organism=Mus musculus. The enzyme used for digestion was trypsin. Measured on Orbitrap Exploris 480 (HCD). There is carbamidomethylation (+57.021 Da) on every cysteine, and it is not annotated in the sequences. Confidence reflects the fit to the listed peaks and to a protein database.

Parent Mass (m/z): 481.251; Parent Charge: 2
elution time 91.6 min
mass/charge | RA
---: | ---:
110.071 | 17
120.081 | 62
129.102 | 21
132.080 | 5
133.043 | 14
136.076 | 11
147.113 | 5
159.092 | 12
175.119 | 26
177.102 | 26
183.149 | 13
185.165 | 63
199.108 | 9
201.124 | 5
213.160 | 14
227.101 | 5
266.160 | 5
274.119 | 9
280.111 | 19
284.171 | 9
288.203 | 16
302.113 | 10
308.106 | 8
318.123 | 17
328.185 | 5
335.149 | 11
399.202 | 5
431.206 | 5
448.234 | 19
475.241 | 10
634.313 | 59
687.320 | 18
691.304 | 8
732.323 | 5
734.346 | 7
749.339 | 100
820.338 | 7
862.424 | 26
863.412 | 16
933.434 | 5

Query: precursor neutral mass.
A neutral mass of 960.487 Da follows from (m/z − 1.00728) × 2.

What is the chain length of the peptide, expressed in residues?
A total of 7 residues.

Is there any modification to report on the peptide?
None.

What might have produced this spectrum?
VLDWICR
Reliability: confident

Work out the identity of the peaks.
749.339 y5
185.165 a2
634.313 y4
862.424 y6
175.119 y1
448.234 y3
318.123 y2-NH3
133.043 imm C(cam)
213.160 b2
159.092 imm W
335.149 y2
302.113 internal DW
274.119 internal DW-CO
328.185 b3
431.206 y3-NH3